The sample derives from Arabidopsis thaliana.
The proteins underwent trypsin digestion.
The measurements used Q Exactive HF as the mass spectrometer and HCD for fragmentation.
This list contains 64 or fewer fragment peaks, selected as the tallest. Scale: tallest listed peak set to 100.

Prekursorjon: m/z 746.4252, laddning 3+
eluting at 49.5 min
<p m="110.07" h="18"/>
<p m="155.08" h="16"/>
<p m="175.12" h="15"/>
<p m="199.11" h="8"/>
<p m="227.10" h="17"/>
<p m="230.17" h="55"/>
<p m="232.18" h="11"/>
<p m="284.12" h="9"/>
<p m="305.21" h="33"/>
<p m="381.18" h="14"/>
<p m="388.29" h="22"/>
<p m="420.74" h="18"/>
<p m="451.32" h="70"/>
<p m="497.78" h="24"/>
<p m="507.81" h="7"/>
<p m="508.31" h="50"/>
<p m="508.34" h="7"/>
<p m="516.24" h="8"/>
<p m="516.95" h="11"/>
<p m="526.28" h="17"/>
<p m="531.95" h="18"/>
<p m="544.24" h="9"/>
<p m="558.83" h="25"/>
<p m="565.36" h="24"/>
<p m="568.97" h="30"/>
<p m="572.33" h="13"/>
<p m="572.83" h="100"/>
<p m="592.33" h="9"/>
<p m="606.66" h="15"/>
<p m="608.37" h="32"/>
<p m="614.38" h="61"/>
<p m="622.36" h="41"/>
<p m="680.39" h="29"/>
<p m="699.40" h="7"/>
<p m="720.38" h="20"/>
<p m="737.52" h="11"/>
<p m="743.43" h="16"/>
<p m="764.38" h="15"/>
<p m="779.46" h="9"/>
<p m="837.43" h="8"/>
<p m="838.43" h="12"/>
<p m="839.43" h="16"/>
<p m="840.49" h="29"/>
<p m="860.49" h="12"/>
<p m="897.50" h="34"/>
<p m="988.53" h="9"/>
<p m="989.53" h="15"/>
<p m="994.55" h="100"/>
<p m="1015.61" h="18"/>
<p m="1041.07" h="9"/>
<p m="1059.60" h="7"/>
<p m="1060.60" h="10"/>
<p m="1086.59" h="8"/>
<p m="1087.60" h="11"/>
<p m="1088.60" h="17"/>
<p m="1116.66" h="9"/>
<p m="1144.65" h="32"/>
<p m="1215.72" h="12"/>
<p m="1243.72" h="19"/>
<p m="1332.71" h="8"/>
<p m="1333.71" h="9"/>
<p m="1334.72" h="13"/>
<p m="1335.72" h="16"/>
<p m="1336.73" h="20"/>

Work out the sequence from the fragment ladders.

A neutral mass of 2236.254 Da follows from the precursor at m/z 746.4252 with charge 3+.

y ions, from the C-terminus, starting at water plus a proton (19.018):
y1 451.32: +432.30 = K(+304.21)
y2 614.38: +163.06 = Y
y3 743.43: +129.05 = E
y4 840.49: +97.06 = P
y5 897.50: +57.01 = G
y6 994.55: +97.05 = P
From the last y ion to the whole peptide (MH+): 1242.71 = an unassigned stretch

b series from the N-terminal end, starting value H+ (1.007):
b1 737.52: +736.51 = K(+304.21) with the terminal +304.21
b3 1015.61: +278.09 = a gap, perhaps D + Y, or F + M, or M + M(+15.99)
b4 1144.65: +129.04 = E
b5 1243.72: +99.07 = V

What the steps support is (tmtpro)-K(tmtpro)<278.09>EVPGPEYK(tmtpro); they leave the rest open.

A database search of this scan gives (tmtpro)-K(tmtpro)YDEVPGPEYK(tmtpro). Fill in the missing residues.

- YD: calculated 278.090, observed 278.09
Total: 2236.256 Da calculated, 2236.254 Da from the precursor.

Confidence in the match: 99%
Peaks accounted for:
m/z 155.08: int PG
m/z 199.11: int PE-CO
m/z 227.10: int PE
m/z 284.12: int GPE
m/z 305.21: tag ion
m/z 381.18: int PGPE
m/z 420.74: y4++
m/z 451.32: y1
m/z 497.78: y6++
m/z 508.31: b3++
m/z 544.24: int PGPEY
m/z 572.83: b4++
m/z 614.38: y2
m/z 622.36: b5++
m/z 699.40: b7++
m/z 737.52: b1
m/z 743.43: y3
m/z 840.49: y4
m/z 897.50: y5
m/z 994.55: y6
m/z 1015.61: b3
m/z 1116.66: a4
m/z 1144.65: b4
m/z 1215.72: a5
m/z 1243.72: b5